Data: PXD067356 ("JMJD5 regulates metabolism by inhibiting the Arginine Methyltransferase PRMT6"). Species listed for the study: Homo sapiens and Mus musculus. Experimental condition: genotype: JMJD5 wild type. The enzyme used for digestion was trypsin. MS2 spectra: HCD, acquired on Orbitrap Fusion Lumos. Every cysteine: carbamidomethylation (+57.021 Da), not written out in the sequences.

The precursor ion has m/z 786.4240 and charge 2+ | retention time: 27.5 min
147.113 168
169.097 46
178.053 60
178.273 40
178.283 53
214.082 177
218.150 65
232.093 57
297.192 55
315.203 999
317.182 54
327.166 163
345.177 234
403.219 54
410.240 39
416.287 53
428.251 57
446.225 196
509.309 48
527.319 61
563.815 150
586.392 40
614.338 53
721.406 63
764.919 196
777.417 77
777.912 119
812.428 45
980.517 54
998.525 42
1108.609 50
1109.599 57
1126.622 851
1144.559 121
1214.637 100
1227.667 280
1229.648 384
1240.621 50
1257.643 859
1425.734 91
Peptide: [Carbamyl]-STLTPTQRESIPAK (90%)
Formula: C66H114N20O24
Explained intensity: 85%
Bonds covered: 8 of 13
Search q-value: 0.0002
Measured neutral mass: 1570.833 Da
Stretches of unproven order: P5-S10
What each peak is:
147.113 168 y1
169.097 46 int. PA
178.053 60 ?
178.273 40 ?
178.283 53 ?
214.082 177 b2-H2O
218.150 65 y2
232.093 57 b2
297.192 55 y3-H2O
315.203 999 y3
317.182 54 a3
327.166 163 b3-H2O
345.177 234 b3
403.219 54 ?
410.240 39 ?
416.287 53 ?
428.251 57 ?
446.225 196 b4
509.309 48 ?
527.319 61 ?
563.815 150 y10 2+
586.392 40 ?
614.338 53 y11 2+
721.406 63 y13 2+
764.919 196 ?
777.417 77 p-H2O 2+
777.912 119 p-NH3 2+
812.428 45 ?
980.517 54 ?
998.525 42 ?
1108.609 50 y10-H2O
1109.599 57 y10-NH3
1126.622 851 y10
1144.559 121 b10
1214.637 100 ?
1227.667 280 y11
1229.648 384 a11
1240.621 50 b11-NH3
1257.643 859 b11
1425.734 91 b13